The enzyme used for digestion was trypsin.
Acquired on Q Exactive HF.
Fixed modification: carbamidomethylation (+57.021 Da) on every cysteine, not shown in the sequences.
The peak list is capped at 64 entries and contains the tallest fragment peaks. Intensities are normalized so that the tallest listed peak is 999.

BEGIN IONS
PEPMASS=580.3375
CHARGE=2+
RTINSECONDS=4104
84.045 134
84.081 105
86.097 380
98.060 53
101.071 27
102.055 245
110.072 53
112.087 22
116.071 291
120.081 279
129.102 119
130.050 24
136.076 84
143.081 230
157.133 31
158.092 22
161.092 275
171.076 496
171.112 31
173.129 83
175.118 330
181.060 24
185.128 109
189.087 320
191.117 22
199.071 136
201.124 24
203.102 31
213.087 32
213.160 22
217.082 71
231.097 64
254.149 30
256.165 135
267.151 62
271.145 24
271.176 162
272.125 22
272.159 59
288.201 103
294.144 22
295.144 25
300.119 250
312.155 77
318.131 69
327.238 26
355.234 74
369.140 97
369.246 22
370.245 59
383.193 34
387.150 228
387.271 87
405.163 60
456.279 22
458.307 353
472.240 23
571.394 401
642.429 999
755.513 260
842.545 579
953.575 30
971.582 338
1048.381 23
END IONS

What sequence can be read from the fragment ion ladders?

The precursor has m/z 580.3375 and charge 2+, which gives a neutral mass of 1158.660 Da.

From the C-terminus, the y series, with water plus one proton (19.018) as its origin:
y1 175.118: +156.100 = R
y2 288.201: +113.083 = L/I
y3 387.271: +99.070 = V
y4 458.307: +71.036 = A
y5 571.394: +113.087 = L/I
y6 642.429: +71.035 = A
y7 755.513: +113.084 = L/I
y8 842.545: +87.032 = S
y9 971.582: +129.037 = E
End of the y ladder to MH+: 188.09 = a gap that may be S + T (this step gives no order)

b ladder as read from the N-terminus, with a proton (1.007) as the base:
b2 189.087: +188.080 = a gap that may be G + M, or S + T (this step gives no order)
b3 318.131: +129.044 = E
b4 405.163: +87.032 = S

From these steps alone: [188.080 Da]ESLALAVLR. I and L are not distinguished.

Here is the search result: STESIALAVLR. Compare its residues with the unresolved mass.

188.080 Da is ST, whose residues add up to 188.080.
Peptide mass: 1158.661 Da (calculated).

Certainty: 99%
Ions assigned: y1 +R (175.118), y2 +L (288.201), y3 +V (387.271), y4 +A (458.307), y5 +L (571.394), y6 +A (642.429), y7 +I (755.513), y8 +S (842.545), y9 +E (971.582), b2 +ST (189.087), b3 +E (318.131), b4 +S (405.163), y1-NH3 (158.092), y2-NH3 (271.176), y3-NH3 (370.245), y9-H2O (953.575), b2-H2O (171.076), b3-H2O (300.119), b4-H2O (387.150), a2 (161.092), int. IA-CO (157.133), int. AV (171.112), int. SI-CO (173.129), int. IA (185.128), int. ES-H2O (199.071), int. SI (201.124), int. TE-CO (203.102), int. TE-H2O (213.087), int. VL (213.160), int. ES (217.082), int. TE (231.097), int. SIA-H2O (254.149), int. ALA (256.165), int. SIA (272.159), int. ALAV (355.234), imm(E-H2O) (84.045), imm(L/I) (86.097), imm(E) (102.055), imm(R-NH3) (112.087)